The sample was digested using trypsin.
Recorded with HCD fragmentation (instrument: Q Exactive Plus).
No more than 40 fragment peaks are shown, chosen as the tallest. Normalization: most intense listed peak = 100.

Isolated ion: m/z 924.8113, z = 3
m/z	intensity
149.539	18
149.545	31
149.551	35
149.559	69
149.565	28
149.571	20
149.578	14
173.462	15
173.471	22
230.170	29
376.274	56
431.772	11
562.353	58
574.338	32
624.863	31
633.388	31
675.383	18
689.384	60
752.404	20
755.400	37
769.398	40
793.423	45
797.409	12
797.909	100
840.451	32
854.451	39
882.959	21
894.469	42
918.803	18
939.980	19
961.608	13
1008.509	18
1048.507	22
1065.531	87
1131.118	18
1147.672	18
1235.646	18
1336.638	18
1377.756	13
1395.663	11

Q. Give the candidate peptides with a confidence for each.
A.
1. (tmt)-K(tmt)STSVGETEC(cam)GIGNTC(cam)AWK(tmt) (confidence 0.99)

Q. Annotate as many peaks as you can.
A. 230.170 (cleaved tag) | 376.274 (y1) | 431.772 (b4^2+) | 562.353 (y2) | 574.338 (b7^2+) | 624.863 (b8^2+) | 633.388 (y3) | 689.384 (b9^2+) | 769.398 (b10^2+) | 793.423 (y4) | 797.909 (b11^2+) | 854.451 (b12^2+) | 882.959 (b13^2+) | 894.469 (y5) | 918.803 (precursor-18^3+) | 939.980 (b14^2+) | 961.608 (b5) | 1008.509 (y6) | 1048.507 (y7-17) | 1065.531 (y7) | 1147.672 (b7) | 1235.646 (y9) | 1377.756 (b9) | 1395.663 (y10)

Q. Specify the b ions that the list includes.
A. b4, b5, b7, b8, b9, b10, b11, b12, b13 and b14.